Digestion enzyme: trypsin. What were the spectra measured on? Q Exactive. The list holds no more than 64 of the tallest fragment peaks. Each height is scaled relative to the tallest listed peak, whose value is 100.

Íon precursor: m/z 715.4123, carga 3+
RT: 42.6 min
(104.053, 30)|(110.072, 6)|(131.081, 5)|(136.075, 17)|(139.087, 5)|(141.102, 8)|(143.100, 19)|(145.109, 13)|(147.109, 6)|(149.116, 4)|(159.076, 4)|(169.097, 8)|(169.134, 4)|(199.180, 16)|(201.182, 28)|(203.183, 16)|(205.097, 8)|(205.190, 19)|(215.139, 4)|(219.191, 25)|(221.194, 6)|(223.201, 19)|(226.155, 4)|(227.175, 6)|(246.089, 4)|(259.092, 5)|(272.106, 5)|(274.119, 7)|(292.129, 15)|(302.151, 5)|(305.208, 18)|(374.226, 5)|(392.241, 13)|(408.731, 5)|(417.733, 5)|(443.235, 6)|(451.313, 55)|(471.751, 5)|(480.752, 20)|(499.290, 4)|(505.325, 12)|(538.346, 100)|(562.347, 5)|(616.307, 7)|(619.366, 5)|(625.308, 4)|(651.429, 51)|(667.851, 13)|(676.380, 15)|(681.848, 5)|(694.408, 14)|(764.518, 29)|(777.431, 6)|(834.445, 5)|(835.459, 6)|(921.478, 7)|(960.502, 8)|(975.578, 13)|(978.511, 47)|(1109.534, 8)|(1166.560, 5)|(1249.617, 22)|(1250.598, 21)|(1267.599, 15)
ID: (+304.21)-SLGGGTGSGMGTLLISK(+304.21)
Confidence in the match: likely, 65%
Could also be: (+304.21)-SLGGGTGSGMGTLLLSK(+304.21) (long shot, 30%)
The I/L forms fit the peaks equally well.
Ion assignments, taking the likeliest candidate:
(104.053, 30) <imm. M>|(110.072, 6) <unknown>|(131.081, 5) <int(GT-CO)>|(136.075, 17) <unknown>|(139.087, 5) <unknown>|(141.102, 8) <unknown>|(143.100, 19) <unknown>|(145.109, 13) <unknown>|(147.109, 6) <unknown>|(149.116, 4) <unknown>|(159.076, 4) <int(GT)>|(169.097, 8) <unknown>|(169.134, 4) <unknown>|(199.180, 16) <int(LL-CO)>|(201.182, 28) <unknown>|(203.183, 16) <unknown>|(205.097, 8) <unknown>|(205.190, 19) <unknown>|(215.139, 4) <int(TL)>|(219.191, 25) <unknown>|(221.194, 6) <unknown>|(223.201, 19) <unknown>|(226.155, 4) <unknown>|(227.175, 6) <int(LL)>|(246.089, 4) <int(GMG)>|(259.092, 5) <unknown>|(272.106, 5) <unknown>|(274.119, 7) <unknown>|(292.129, 15) <unknown>|(302.151, 5) <unknown>|(305.208, 18) <intact tag>|(374.226, 5) <unknown>|(392.241, 13) <b1>|(408.731, 5) <unknown>|(417.733, 5) <unknown>|(443.235, 6) <unknown>|(451.313, 55) <y1>|(471.751, 5) <unknown>|(480.752, 20) <unknown>|(499.290, 4) <unknown>|(505.325, 12) <b2>|(538.346, 100) <y2>|(562.347, 5) <b3>|(616.307, 7) <unknown>|(619.366, 5) <b4>|(625.308, 4) <unknown>|(651.429, 51) <y3>|(667.851, 13) <unknown>|(676.380, 15) <b5>|(681.848, 5) <unknown>|(694.408, 14) <unknown>|(764.518, 29) <y4>|(777.431, 6) <b6>|(834.445, 5) <b7>|(835.459, 6) <unknown>|(921.478, 7) <b8>|(960.502, 8) <b9-H2O>|(975.578, 13) <unknown>|(978.511, 47) <b9>|(1109.534, 8) <b10>|(1166.560, 5) <b11>|(1249.617, 22) <b12-H2O>|(1250.598, 21) <unknown>|(1267.599, 15) <b12>